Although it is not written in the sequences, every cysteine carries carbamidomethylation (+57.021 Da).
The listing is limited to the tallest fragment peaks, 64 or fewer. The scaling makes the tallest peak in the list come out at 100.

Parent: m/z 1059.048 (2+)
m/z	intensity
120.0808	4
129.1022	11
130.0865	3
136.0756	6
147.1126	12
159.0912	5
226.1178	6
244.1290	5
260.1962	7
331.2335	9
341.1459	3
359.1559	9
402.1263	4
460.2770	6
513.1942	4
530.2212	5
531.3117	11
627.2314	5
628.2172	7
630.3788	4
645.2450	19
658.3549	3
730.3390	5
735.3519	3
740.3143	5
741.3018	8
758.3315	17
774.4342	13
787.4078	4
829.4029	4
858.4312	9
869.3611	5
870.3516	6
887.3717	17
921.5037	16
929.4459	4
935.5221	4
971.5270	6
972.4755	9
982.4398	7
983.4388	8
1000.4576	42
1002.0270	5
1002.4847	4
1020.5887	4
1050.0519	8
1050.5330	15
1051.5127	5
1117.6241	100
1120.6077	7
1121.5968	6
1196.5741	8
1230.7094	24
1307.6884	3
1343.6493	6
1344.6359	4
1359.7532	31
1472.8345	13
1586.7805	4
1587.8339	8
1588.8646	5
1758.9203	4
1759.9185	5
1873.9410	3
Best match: DKDGNDIELPVFGSVAEAIK - 90%
Modifications: none | Molecular formula: C93H149N23O33 | Calculated mass: 2116.0688 Da | Bond coverage: 15 of 19 | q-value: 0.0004 | Observed mass: 2116.081 Da | Residues whose order the peaks leave open: D1-K2, G4-N5, P10-V11, G13-S14
Peak assignments: {"120.0808": "F immonium", "129.1022": "y1-18", "130.0865": "y1-17", "147.1126": "y1", "226.1178": "b2-18", "244.1290": "b2", "260.1962": "y2", "331.2335": "y3", "341.1459": "b3-18", "359.1559": "b3", "402.1263": "internal-DGND", "460.2770": "y4", "513.1942": "b5-17", "530.2212": "b5", "531.3117": "y5", "627.2314": "b6-18", "628.2172": "b6-17", "630.3788": "y6", "645.2450": "b6", "730.3390": "a7", "735.3519": "b14-18(2+)", "740.3143": "b7-18", "741.3018": "b7-17", "758.3315": "b7", "774.4342": "y8", "829.4029": "b16(2+)", "869.3611": "b8-18", "870.3516": "b8-17", "887.3717": "b8", "921.5037": "y9", "929.4459": "b18(2+)", "982.4398": "b9-18", "983.4388": "b9-17", "1000.4576": "b9", "1050.5330": "parent-17(2+)", "1117.6241": "y11", "1196.5741": "b11", "1230.7094": "y12", "1343.6493": "b12", "1359.7532": "y13", "1472.8345": "y14", "1586.7805": "b15", "1758.9203": "y17", "1759.9185": "y17 iso1", "1873.9410": "y18"}

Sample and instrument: Proteins were cut into peptides with trypsin. Instrument and fragmentation method: orbitrap, HCD.